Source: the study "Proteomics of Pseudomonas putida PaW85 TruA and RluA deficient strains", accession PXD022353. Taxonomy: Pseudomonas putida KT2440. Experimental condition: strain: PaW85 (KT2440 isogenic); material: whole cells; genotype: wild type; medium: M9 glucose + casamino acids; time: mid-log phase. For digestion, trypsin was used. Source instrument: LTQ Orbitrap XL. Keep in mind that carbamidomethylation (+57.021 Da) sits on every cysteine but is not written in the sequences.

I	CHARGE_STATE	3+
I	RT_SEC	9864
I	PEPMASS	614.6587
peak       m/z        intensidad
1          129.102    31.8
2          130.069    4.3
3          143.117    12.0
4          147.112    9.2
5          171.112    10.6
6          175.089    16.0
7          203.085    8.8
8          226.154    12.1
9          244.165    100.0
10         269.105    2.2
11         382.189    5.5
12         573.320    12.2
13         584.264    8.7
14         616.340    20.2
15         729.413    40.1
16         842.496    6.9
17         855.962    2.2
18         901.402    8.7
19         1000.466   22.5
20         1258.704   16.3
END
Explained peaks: y2 = 244.165, y7 = 729.413, y1-H2O = 129.102, b9 = 1000.466, y12 = 1258.704, a2 = 175.089, y5 = 573.320, y2-H2O = 226.154, internal IG-CO = 143.117, internal IG = 171.112, y1 = 147.112, b2 = 203.085, b8 = 901.402, b5 = 584.264, y8 = 842.496, internal IMH = 382.189, internal MH = 269.105, y16^2+ = 855.962
Peptide matches:
- MAIMHPYGVIGVSELPK (confidence 0.99)
Modified residues: none
Intensity explained: 93%
Protein's organism: Pseudomonas putida